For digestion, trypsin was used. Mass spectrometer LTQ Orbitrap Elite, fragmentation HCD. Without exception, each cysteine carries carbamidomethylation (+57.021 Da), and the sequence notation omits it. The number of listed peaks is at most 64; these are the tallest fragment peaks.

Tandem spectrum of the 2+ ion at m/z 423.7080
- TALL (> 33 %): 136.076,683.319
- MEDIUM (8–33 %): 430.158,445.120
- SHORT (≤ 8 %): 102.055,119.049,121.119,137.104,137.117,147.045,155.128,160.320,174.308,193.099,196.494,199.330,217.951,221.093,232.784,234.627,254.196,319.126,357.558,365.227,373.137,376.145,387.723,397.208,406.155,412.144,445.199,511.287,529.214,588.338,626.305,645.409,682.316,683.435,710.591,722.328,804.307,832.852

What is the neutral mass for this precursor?
845.401 Da. Working: subtract the proton mass 1.00728 from the m/z, then multiply by 2.

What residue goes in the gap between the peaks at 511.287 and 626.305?
The distance between the peaks is 115.018, which fits the residue mass of aspartate (D), 115.027.

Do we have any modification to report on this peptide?
Yes. Reportable: a heavy SILAC label on K7.

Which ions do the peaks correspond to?
y1 = 155.13; y2 = 254.20; y4 = 511.29; y5 = 626.31; y6 = 683.32; b2 = 221.09; y1-H2O = 137.12; y3-NH3 = 365.23; a2 = 193.10; int DEQ = 373.14; int GDEQ = 430.16; immonium E = 102.06; immonium Y = 136.08

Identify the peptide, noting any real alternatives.
YGDEQVK[Label:13C(6)15N(2)]
Confidence: 0.99